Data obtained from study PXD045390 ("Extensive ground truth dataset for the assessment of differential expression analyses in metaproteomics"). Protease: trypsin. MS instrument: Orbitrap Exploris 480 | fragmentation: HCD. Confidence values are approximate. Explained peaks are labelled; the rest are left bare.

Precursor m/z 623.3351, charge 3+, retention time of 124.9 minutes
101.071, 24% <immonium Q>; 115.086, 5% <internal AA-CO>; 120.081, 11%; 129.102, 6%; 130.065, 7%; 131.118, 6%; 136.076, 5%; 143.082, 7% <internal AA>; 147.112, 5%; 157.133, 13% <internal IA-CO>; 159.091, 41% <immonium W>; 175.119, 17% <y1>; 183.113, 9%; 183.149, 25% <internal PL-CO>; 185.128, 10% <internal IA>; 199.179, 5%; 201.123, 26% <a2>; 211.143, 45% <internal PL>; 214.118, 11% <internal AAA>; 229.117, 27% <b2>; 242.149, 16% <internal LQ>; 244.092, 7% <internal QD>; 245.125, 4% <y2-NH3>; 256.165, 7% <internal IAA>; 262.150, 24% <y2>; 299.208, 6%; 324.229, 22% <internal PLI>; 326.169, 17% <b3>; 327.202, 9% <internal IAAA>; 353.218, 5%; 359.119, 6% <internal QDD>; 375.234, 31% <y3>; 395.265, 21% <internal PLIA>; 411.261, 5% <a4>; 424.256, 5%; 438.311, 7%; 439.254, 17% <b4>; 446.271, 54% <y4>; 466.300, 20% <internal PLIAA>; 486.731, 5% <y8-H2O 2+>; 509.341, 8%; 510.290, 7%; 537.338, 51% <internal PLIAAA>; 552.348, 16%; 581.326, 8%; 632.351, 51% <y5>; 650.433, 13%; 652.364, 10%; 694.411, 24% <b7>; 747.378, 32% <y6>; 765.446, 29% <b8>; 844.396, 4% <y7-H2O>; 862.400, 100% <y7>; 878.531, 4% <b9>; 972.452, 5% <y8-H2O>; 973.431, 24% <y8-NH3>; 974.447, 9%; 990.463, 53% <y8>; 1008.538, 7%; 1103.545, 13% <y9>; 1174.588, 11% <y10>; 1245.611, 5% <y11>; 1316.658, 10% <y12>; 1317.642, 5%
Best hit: LDPLIAAALQDDWALSR (very high)
Formula: C84H134N22O26 | Matched intensity: 85% | Bonds covered: 15 of 16 | Order not shown by the fragments: L1-D2